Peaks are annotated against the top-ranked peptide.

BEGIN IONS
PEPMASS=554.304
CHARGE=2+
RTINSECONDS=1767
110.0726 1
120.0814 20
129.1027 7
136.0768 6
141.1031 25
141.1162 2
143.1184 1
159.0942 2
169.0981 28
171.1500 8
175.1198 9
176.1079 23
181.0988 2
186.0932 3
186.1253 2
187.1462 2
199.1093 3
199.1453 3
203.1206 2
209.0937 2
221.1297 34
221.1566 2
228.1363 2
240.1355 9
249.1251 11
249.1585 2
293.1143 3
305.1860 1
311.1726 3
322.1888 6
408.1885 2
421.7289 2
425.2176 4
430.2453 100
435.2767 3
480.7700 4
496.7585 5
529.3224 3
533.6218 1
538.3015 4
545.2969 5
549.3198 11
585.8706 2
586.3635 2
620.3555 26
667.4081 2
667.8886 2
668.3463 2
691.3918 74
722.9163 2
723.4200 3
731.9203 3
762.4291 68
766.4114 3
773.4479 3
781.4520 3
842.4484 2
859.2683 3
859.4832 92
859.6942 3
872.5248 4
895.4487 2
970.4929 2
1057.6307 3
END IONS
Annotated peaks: 120.0814 [imm F], 141.1031 [int(PA-CO)], 169.0981 [int(PA)], 175.1198 [y1], 181.0988 [int(TP-H2O)], 199.1093 [int(TP)], 221.1297 [a2], 228.1363 [int(NI)], 240.1355 [int(PAA)], 249.1251 [b2], 311.1726 [int(PAAA)], 322.1888 [y2], 421.7289 [y8-NH3(2+)], 425.2176 [int(PAAAN)], 430.2453 [y8(2+)], 435.2767 [y3], 480.7700 [y9(2+)], 538.3015 [int(PAAANI)], 545.2969 [precursor-H2O(2+)], 549.3198 [y4], 620.3555 [y5], 691.3918 [y6], 762.4291 [y7], 859.4832 [y8]
ID: FTPAAANIFR
Match probability: 99%
Other contenders: none found
PTMs: none
Elemental formula: C52H78N14O13
Monoisotopic mass: 1106.5873 Da
Explained intensity: 81%
Neutral mass: 1106.593 Da
Order taken from the database: none

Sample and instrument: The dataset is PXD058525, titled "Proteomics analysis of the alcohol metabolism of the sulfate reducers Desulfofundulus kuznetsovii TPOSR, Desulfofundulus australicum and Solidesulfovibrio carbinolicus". enzyme=trypsin. The peptide ions were fragmented by HCD; the mass spectrometer was Orbitrap Exploris 480.